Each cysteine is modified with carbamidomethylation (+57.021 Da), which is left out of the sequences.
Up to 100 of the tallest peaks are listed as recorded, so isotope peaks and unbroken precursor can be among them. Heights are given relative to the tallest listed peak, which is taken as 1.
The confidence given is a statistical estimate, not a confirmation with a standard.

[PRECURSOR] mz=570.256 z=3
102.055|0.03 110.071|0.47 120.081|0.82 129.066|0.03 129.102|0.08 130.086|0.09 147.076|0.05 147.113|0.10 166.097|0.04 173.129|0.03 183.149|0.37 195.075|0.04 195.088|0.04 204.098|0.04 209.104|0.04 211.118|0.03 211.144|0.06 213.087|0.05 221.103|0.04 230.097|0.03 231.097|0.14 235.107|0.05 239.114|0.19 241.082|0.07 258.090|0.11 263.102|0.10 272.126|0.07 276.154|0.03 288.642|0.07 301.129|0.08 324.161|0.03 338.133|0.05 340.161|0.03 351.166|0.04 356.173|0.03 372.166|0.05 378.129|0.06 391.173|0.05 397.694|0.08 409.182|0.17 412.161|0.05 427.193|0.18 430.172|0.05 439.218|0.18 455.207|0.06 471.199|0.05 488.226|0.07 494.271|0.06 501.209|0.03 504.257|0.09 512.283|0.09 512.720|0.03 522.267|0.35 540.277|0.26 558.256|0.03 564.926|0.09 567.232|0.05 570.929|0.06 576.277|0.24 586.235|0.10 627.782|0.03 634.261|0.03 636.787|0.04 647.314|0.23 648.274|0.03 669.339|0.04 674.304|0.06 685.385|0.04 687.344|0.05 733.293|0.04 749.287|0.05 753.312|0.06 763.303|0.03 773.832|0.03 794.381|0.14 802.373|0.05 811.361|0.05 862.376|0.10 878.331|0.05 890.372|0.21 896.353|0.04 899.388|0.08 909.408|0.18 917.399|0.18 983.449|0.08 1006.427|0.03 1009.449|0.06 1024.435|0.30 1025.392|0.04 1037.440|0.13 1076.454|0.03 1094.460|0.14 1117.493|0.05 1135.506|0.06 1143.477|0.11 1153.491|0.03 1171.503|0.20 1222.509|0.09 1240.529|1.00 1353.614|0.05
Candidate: EEPIPCTAHWHFGQ
Assignment confidence: high
PTMs: only the fixed ones | Molecular formula: C77H105N21O22S | Theoretical neutral mass: 1707.7464 Da | Explained intensity: 34% | Cleavages seen: 10 of 13
Fragment ions:
a1	102.055
Imm-H	110.071
Imm-F	120.081
y1-H2O	129.066
y1	147.076
y2	204.098
a2	231.097
b2-H2O	241.082
b3-H2O	338.133
y3	351.166
internal PCTA	430.172
y4-NH3	471.199
y4	488.226
internal PCTAH	567.232
y5	674.304
internal PCTAHW	753.312
y6	811.361
y8	983.449
y9	1143.477
y10-H2O	1222.509
y10	1240.529
y11	1353.614

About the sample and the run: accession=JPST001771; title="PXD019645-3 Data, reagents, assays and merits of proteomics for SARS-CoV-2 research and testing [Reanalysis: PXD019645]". Recorded for this sample: material: cells. The protease used was trypsin. Instrument = Orbitrap Fusion Lumos.